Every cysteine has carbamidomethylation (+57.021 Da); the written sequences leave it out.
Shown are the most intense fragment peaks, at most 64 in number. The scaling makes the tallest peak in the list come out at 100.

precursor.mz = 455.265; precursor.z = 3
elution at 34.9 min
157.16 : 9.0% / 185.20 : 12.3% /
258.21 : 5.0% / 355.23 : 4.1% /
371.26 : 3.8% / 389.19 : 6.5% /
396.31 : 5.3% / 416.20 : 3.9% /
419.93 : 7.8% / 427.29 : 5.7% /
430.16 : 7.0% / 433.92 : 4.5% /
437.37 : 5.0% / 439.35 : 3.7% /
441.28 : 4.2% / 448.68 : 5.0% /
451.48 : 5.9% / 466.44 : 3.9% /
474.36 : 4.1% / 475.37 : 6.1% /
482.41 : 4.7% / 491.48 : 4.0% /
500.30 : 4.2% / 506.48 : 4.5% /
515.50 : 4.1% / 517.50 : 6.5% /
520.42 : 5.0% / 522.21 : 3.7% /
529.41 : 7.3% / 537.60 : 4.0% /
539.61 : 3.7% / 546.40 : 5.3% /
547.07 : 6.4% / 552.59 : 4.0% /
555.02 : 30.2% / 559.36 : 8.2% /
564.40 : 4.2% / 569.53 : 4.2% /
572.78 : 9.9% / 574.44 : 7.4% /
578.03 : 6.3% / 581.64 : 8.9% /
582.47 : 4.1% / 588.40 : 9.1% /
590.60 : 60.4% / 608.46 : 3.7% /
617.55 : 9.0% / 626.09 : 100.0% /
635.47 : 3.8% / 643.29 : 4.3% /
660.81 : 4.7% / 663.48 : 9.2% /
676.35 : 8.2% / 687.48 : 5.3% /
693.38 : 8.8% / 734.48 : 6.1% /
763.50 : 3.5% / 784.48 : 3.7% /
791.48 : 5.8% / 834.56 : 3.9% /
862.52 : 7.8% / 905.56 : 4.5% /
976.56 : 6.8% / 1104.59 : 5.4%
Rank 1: IAAPRAPVAQNQK
Chance of being right: 0.99
PTMs: none
Cleavages seen: 7 of 12
Source protein: Microtubule-associated protein (LOC110082048, A0ABM5GRP7)
Position in protein: 325-337
Residues the ladder does not order: R5-A6, A9-K13
Peaks accounted for:
626.09	y(12)++
590.60	y(11)++
555.02	y(10)++
185.20	b(2)+
588.40	y(5)+
157.16	a(2)+
687.48	y(6)+
258.21	y(2)-NH3+
506.48	y(9)++
371.26	y(3)-H2O+
784.48	y(7)+

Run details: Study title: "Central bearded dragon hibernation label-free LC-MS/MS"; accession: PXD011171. organism=Pogona vitticeps. Proteins were digested with trypsin. The instrument was Orbitrap Fusion Lumos. Fragments were measured at unit resolution, so match them within 0.5 m/z.